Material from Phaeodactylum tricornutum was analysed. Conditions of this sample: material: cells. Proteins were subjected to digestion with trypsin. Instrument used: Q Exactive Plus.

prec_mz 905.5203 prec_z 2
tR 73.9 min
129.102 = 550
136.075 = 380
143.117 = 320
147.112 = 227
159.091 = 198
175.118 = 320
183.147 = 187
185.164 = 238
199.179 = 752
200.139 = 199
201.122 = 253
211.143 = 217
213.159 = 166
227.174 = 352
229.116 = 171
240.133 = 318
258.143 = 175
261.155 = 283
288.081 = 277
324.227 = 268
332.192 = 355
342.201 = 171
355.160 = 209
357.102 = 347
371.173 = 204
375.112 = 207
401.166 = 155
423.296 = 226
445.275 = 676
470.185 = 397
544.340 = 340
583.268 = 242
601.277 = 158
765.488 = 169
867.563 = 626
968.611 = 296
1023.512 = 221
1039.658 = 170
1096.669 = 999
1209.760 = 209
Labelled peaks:
147.112  y1 +K
261.155  y2 +N
332.192  y3 +A
445.275  y4 +L
544.340  y5 +V
867.563  y8 +PLL
968.611  y9 +T
1096.669  y11 +GA
1209.760  y12 +I
227.174  b2 +LL
342.201  b3 +D
601.277  b6 +DGS
129.102  y1-H2O
583.268  b6-H2O
199.179  a2
183.147  internal PL-CO
185.164  internal LV-CO
201.122  internal SI
211.143  internal PL
213.159  internal LV
229.116  internal LD
240.133  internal GSI-H2O
258.143  internal GSI
288.081  internal DDG
324.227  internal PLL
375.112  internal DDGS
401.166  internal LDDG
423.296  internal PLLV
Matches:
1. LLDDGSIGATPLLVLANK - confident
Error: +0.7 ppm
Explained intensity: 74%
Bond coverage: 11 of 17
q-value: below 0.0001
Observed mass: 1809.026 Da